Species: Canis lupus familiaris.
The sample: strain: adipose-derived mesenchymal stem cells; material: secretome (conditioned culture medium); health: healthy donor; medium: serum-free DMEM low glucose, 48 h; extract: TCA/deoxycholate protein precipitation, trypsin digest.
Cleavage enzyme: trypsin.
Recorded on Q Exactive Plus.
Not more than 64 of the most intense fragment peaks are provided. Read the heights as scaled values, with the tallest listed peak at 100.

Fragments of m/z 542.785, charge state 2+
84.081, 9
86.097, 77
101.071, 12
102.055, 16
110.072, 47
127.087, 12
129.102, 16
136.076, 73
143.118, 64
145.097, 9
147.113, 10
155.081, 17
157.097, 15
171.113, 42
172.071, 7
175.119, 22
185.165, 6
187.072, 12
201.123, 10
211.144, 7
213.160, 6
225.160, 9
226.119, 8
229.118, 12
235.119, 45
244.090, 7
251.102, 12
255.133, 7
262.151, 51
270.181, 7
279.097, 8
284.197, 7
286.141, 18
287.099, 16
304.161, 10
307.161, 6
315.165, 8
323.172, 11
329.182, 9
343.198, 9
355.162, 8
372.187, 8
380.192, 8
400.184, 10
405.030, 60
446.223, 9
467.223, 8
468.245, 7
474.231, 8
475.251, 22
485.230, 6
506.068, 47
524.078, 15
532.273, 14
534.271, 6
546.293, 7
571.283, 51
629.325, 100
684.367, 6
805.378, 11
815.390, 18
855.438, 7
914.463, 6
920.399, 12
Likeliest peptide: GIVGEPGP[Oxidation]AGSK 30%; GLVGEPGP[Oxidation]AGSK 30%; other 40%
Leucine and isoleucine cannot be told apart here.
Observed mass: 1083.555 Da
Peak identities for the first candidate:
84.081, 9 imm(K-NH3)
86.097, 77 imm(L/I)
101.071, 12 ?
102.055, 16 imm(E)
110.072, 47 ?
127.087, 12 ?
129.102, 16 y_1-H2O
136.076, 73 ?
143.118, 64 a_2
145.097, 9 ?
147.113, 10 y_1
155.081, 17 ?
157.097, 15 ?
171.113, 42 b_2
172.071, 7 ?
175.119, 22 ?
185.165, 6 ?
187.072, 12 ?
201.123, 10 ?
211.144, 7 ?
213.160, 6 ?
225.160, 9 ?
226.119, 8 ?
229.118, 12 ?
235.119, 45 ?
244.090, 7 ?
251.102, 12 ?
255.133, 7 ?
262.151, 51 ?
270.181, 7 b_3
279.097, 8 ?
284.197, 7 ?
286.141, 18 internal-VGE
287.099, 16 ?
304.161, 10 ?
307.161, 6 ?
315.165, 8 y_7²⁺
323.172, 11 ?
329.182, 9 ?
343.198, 9 ?
355.162, 8 ?
372.187, 8 ?
380.192, 8 ?
400.184, 10 ?
405.030, 60 ?
446.223, 9 ?
467.223, 8 ?
468.245, 7 ?
474.231, 8 ?
475.251, 22 y_5
485.230, 6 ?
506.068, 47 ?
524.078, 15 ?
532.273, 14 y_6
534.271, 6 p-NH3²⁺
546.293, 7 ?
571.283, 51 ?
629.325, 100 y_7
684.367, 6 ?
805.378, 11 ?
815.390, 18 y_9
855.438, 7 ?
914.463, 6 y_10
920.399, 12 ?